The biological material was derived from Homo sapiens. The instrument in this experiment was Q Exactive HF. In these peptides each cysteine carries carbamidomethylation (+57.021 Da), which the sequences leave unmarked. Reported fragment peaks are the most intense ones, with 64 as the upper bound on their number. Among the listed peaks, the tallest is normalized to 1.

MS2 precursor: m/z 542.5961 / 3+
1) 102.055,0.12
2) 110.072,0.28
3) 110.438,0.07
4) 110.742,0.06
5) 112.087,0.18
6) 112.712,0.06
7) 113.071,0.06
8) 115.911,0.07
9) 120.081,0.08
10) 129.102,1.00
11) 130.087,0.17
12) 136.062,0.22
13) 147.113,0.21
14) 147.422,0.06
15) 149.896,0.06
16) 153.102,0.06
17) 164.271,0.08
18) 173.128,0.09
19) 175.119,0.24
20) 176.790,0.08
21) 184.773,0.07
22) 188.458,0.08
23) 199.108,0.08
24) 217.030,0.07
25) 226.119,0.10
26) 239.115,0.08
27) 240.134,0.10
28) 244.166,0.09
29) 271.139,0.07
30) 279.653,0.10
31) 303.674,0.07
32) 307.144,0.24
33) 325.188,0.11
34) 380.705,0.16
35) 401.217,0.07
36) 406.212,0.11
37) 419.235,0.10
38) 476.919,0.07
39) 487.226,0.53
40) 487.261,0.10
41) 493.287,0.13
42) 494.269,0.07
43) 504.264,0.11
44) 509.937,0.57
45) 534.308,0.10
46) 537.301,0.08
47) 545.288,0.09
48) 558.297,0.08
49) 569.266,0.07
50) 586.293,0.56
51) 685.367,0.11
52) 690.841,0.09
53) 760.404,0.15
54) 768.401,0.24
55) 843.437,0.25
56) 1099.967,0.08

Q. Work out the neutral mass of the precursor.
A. Taking the proton mass 1.00728 off the m/z and then multiplying by 3 gives 1624.766 Da.

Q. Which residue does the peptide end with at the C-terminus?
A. K, that is, lysine.

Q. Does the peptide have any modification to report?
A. Yes, the peptide is modified: phosphorylation on T7.

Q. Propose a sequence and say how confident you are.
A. SRNEVVT(+79.97)PEKVCK
Probability: 0.99
Next best: none

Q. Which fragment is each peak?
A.
| m/z | ion |
|---|---|
| 102.055 | immonium E |
| 112.087 | immonium R-NH3 |
| 129.102 | y1-H2O |
| 130.087 | y1-NH3 |
| 147.113 | y1 |
| 307.144 | y2 |
| 380.705 | y6^2 |
| 406.212 | y3 |
| 487.226 | b4 |
| 509.937 | precursor-H3PO4^3 |
| 534.308 | y4 |
| 558.297 | a5 |
| 569.266 | b5-NH3 |
| 586.293 | b5 |
| 685.367 | b6 |
| 760.404 | y6 |
| 768.401 | b7-H3PO4 |
| 843.437 | y7-H3PO4 |

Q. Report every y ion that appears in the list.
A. y1, y2, y3, y4 and y6.

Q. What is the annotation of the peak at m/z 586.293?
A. m/z 586.293 is assigned as b5, that is, the first 5 residues (SRNEV), charge 1+.

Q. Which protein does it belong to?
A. BRCA1-associated RING domain protein 1 (BARD1, Q99728), residues 293 to 305.

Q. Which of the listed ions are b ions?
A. b4, b5 and b6.